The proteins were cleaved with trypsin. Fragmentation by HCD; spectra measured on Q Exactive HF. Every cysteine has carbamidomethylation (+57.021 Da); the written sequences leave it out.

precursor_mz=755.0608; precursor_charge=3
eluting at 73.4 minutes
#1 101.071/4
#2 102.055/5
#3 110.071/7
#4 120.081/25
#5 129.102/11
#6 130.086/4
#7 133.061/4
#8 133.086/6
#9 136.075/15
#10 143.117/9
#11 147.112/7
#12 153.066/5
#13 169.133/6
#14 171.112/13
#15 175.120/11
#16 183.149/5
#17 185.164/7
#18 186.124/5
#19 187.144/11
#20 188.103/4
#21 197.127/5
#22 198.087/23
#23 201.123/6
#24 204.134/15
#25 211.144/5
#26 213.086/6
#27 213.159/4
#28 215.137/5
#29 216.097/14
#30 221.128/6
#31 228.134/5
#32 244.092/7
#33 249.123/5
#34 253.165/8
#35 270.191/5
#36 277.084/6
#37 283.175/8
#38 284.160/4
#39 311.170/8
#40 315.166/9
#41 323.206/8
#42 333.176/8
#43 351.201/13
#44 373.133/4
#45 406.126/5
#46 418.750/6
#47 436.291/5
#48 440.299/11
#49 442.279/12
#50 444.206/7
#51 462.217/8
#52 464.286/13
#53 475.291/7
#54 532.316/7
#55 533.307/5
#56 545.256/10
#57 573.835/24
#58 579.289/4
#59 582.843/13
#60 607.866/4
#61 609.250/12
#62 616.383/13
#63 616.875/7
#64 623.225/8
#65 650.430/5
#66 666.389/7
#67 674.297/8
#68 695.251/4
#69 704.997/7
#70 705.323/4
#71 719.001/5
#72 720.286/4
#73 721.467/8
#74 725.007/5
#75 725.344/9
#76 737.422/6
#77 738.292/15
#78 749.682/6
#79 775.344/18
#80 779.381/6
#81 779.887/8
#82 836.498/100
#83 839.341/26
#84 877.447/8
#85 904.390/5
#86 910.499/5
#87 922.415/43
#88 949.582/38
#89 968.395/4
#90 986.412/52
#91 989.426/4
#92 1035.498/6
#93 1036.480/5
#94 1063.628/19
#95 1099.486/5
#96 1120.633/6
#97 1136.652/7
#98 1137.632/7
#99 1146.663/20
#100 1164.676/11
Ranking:
* VALRPLADINTIFTEM(+15.99)EEGK (prob. 0.99)
Molecular formula: C99H163N25O33S; Calculated monoisotopic mass: 2262.1566 Da; Precursor mass error: +1.8 ppm; Explained intensity: 69%; Bond coverage: 16 of 19; Precursor neutral mass: 2262.161 Da; Order not shown by the fragments: V1-A2, L3-R4, P5-L6
Labelled peaks:
m/z 102.06: E immonium
m/z 120.08: F immonium
m/z 129.10: y1-18
m/z 130.09: y1-17
m/z 143.12: a2
m/z 147.11: y1
m/z 171.11: b2
m/z 183.15: internal-PL-28
m/z 186.12: y2-18
m/z 187.14: internal-TI-28
m/z 188.10: internal-NT-28
m/z 197.13: internal-TI-18
m/z 198.09: internal-NT-18
m/z 204.13: y2
m/z 211.14: internal-PL
m/z 215.14: internal-TI
m/z 216.10: internal-NT
m/z 221.13: internal-FT-28
m/z 228.13: internal-IN
m/z 249.12: internal-FT
m/z 270.19: internal-LR
m/z 277.08: internal-EM(+15.99)
m/z 315.17: y3-18
m/z 333.18: y3
m/z 406.13: internal-EM(+15.99)E
m/z 418.75: b8^2
m/z 440.30: b4
m/z 444.21: y4-18
m/z 462.22: y4
m/z 475.29: b9^2
m/z 532.32: b10^2
m/z 545.26: y5-64
m/z 573.84: b11-18^2
m/z 582.84: b11^2
m/z 609.25: y5
m/z 650.43: b6
m/z 674.30: y6-64
m/z 705.32: y12-18^2
m/z 720.29: y6-18
m/z 721.47: b7
m/z 738.29: y6
m/z 775.34: y7-64
m/z 836.50: b8
m/z 839.34: y7
m/z 922.42: y8-64
m/z 949.58: b9
m/z 968.40: y8-18
m/z 986.41: y8
m/z 1035.50: y9-64
m/z 1063.63: b10
m/z 1099.49: y9
m/z 1146.66: b11-18
m/z 1164.68: b11